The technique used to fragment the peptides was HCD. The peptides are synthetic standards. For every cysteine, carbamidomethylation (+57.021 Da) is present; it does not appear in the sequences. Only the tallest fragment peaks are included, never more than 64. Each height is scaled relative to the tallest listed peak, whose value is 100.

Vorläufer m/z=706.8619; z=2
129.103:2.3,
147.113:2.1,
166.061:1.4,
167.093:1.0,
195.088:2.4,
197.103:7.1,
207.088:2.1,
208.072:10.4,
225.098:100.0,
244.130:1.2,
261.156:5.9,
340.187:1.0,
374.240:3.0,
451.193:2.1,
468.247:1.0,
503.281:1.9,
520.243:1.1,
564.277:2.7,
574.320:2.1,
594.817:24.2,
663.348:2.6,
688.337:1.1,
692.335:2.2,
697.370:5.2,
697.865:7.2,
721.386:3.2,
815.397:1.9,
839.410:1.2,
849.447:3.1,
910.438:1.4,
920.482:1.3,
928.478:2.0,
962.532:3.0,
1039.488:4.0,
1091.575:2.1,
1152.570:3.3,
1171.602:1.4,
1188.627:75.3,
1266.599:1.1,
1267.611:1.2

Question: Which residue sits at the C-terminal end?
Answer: K (lysine).

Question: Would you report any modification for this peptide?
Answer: None.

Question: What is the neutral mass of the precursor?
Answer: Mass (neutral) 1411.709 Da, computed as (m/z − 1.00728) × 2.

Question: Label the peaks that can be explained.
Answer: 225.098: b2, 1188.627: y10, 594.817: y10++, 197.103: a2, 261.156: y2, 1039.488: b9, 1152.570: b10, 721.386: y6, 849.447: y7, 962.532: y8, 374.240: y3, 564.277: b5, 663.348: y11++, 129.103: y1-H2O, 692.335: b6, 451.193: b4, 1091.575: y9, 574.320: y5, 147.113: y1, 207.088: b2-H2O, 503.281: y4, 910.438: b8, 1171.602: y10-NH3, 839.410: b7, 244.130: y2-NH3, 520.243: b9++, 340.187: internal PEI, 468.247: internal PEIQ

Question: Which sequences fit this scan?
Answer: SHPEIQFAEINK (prob. 99%)

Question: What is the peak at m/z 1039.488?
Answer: m/z 1039.488 is b9: the first 9 residues (SHPEIQFAE), charge 1+.